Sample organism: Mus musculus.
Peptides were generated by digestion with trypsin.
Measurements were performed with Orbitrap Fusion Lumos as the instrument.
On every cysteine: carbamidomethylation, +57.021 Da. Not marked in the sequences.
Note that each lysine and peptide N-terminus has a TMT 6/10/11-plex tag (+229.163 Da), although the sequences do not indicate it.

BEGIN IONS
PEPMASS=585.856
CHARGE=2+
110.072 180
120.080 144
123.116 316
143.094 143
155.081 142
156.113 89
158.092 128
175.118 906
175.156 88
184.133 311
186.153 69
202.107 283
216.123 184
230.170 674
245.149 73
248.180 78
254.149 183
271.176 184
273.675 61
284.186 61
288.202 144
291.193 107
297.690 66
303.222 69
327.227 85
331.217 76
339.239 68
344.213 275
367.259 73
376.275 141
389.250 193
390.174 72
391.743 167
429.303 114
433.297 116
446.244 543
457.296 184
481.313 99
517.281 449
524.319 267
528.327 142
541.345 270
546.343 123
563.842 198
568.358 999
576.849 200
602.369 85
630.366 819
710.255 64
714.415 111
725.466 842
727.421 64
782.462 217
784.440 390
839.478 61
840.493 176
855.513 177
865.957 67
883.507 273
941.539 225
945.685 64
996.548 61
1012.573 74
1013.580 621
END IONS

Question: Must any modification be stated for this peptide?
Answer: None.

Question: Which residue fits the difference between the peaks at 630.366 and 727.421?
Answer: The separation is 97.055, consistent with proline (P) at residue mass 97.053.

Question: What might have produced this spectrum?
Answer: TDALPGVLR, probability 0.99

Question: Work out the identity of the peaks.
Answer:
- 175.118: y1
- 725.466: y7
- 630.366: b4
- 230.170: tag ion
- 446.244: b2
- 517.281: b3
- 784.440: b6
- 883.507: b7
- 541.345: y5
- 524.319: y5-NH3
- 576.849: prec-H2O++
- 271.176: y5++
- 254.149: int(PGV)
- 855.513: a7
- 840.493: y8
- 288.202: y2
- 155.081: int(PG)
- 158.092: y1-NH3
- 602.369: a4
- 331.217: b1
- 303.222: a1
- 727.421: b5

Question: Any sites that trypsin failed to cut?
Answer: None were missed.

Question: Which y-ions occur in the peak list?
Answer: y1, y2, y5, y7 and y8.